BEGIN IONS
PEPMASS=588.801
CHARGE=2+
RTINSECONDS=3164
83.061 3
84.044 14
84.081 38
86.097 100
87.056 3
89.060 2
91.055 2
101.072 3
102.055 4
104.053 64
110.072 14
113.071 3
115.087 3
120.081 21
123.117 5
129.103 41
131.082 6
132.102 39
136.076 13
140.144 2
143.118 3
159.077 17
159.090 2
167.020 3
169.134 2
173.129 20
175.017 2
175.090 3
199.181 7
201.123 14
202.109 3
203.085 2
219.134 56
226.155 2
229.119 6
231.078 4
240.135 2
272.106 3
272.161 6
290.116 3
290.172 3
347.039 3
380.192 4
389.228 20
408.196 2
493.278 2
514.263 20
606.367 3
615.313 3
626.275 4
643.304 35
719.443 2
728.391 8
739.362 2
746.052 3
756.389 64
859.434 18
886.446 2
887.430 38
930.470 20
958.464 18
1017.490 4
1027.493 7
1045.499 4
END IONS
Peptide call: RELDELMASL, probability 0.99
PTMs: none
Elemental formula: C49H85N13O18S
Monoisotopic mass: 1175.5856 Da
Matched intensity: 70%
Source protein: Paxillin (PXN, P49023)
Protein's organism: Homo sapiens
Stretches of unproven order: R1-D4
Explained peaks:
- E-H2O immonium, 84.044
- L/I immonium, 86.097
- E immonium, 102.055
- M immonium, 104.053
- int. AS-CO, 131.082
- y1, 132.102
- int. AS, 159.077
- int. MA-CO, 175.090
- y2-H2O, 201.123
- int. MA, 203.085
- y2, 219.134
- int. LD, 229.119
- int. MAS-H2O, 272.106
- y3-H2O, 272.161
- int. MAS, 290.116
- y3, 290.172
- b4, 514.263
- a5, 615.313
- b5-NH3, 626.275
- b5, 643.304
- a6, 728.391
- b6-NH3, 739.362
- b6, 756.389
- a7, 859.434
- b7, 887.430
- a8, 930.470
- b8, 958.464
- b9-H2O, 1027.493
- b9, 1045.499

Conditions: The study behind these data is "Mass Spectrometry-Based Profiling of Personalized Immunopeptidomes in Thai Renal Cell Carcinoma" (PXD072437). Sample origin: Homo sapiens. Immunopeptidomes of renal cell carcinoma tumours from 13 patients were profiled to find tumour-specific HLA class I ligands and neoantigens. Patient exome sequencing gave personalised protein databases. Peptides were identified by database search and de novo sequencing, and each tumour's peptides were fractionated and run as a fraction series. Recorded for this sample: material: kidney tumour tissue; clinical group: renal cell carcinoma; extract: HLA class I immunopeptides (W6/32 immunoprecipitation); fraction: 7. Which protease was used? None; the peptides were measured undigested. Source instrument: Q Exactive HF.